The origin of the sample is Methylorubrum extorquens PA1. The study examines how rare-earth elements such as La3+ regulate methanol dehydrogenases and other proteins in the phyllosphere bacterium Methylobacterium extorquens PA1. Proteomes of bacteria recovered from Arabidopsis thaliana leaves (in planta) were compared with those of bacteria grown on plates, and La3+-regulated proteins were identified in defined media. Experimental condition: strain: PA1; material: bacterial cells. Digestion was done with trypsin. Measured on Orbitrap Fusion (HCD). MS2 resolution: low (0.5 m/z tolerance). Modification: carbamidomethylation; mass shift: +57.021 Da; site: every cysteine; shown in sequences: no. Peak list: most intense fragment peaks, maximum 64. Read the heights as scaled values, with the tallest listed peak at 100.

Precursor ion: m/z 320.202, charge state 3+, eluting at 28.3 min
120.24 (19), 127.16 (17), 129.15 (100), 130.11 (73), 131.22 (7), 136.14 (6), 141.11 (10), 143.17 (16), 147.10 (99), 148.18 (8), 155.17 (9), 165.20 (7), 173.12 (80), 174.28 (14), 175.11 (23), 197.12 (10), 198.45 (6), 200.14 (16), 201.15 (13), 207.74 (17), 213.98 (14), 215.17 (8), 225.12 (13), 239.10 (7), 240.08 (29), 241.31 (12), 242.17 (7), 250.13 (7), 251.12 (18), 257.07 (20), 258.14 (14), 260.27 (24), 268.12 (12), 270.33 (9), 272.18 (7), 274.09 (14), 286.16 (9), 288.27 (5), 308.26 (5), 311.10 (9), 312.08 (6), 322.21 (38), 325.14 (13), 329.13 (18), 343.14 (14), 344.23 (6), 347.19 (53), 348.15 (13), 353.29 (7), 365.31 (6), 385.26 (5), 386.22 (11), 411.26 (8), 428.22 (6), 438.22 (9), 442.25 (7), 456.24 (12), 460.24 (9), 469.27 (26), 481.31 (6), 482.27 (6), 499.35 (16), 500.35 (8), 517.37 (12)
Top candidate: AKELGLSIK - 99%
Elemental formula: C43H79N11O13; Theoretical neutral mass: 957.5859 Da; Share of listed intensity explained: 31%; Bond coverage: 6 of 8; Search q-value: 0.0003; Observed mass: 957.584 Da; Residues the ladder does not order: A1-K2, E3-L4
Labelled peaks:
y1-H2O 129.15
y1 147.10
b2 200.14
y2 260.27
y3 347.19
b4 442.25
y4 460.24
b5-H2O 481.31
b5 or y5-H2O 499.35
y5 517.37